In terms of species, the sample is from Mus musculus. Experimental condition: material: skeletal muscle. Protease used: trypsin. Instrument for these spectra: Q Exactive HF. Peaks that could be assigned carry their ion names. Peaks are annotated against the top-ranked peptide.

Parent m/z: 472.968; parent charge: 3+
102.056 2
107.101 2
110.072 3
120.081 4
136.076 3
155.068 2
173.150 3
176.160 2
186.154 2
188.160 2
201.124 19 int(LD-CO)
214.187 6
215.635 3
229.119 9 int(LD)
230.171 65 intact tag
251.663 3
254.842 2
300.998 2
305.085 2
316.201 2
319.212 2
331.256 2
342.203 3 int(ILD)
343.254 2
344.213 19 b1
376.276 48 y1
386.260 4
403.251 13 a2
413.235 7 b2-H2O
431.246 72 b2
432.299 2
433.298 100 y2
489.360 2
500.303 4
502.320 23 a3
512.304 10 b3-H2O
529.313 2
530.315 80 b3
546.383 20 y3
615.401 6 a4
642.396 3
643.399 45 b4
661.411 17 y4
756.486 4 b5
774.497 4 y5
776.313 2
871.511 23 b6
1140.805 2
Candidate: [+229.1629]-NSVILDLGK[+229.1629] - secure
Modified residues: a TMT 6/10/11-plex tag on the N-terminus and a TMT 6/10/11-plex tag on K9
Molecular formula: C58[13C]8H115N13[15N]2O18
Monoisotopic mass: 1415.8754 Da
Bonds covered: 8 of 8
Protein match: Myopalladin (Mypn, Q5DTJ9)
Protein positions: 877-885
Observed mass: 1415.882 Da
Order not shown by the fragments: none